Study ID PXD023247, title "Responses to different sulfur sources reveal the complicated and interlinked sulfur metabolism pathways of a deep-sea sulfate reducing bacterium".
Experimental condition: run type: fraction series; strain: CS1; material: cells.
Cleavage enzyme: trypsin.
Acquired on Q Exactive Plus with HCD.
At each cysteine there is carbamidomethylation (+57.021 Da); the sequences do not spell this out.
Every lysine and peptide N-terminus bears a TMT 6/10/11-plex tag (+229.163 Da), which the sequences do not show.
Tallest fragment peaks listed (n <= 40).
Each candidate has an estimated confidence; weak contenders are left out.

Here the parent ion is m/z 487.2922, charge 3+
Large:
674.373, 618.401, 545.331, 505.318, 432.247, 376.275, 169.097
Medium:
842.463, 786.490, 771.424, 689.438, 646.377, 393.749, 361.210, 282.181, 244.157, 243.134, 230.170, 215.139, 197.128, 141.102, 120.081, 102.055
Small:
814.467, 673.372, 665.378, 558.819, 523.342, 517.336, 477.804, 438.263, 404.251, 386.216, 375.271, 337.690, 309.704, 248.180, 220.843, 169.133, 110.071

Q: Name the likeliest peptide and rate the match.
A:
#1 MALEPALEK, very high, 99%

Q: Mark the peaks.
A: {"y1 +K": 376.275, "y2 +E": 505.318, "y3 +L": 618.401, "y3(2+)": 309.704, "y4 +A": 689.438, "y5 +P": 786.490, "y5(2+)": 393.749, "b1 +M": 361.210, "b2 +A": 432.247, "b3 +L": 545.331, "b4 +E": 674.373, "b5 +P": 771.424, "b6 +A": 842.463, "y2-18(2+)": 244.157, "a2": 404.251, "a3": 517.336, "a4": 646.377, "a6": 814.467, "internal-PA-28": 141.102, "internal-PA": 169.097, "internal-LE-28": 215.139, "internal-LE": 243.134, "internal-PAL": 282.181, "immonium E": 102.055, "intact tag": 230.170}

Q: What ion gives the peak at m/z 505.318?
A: The ion at m/z 505.318 is y2, corresponding to the last 2 residues (EK), charge 1+.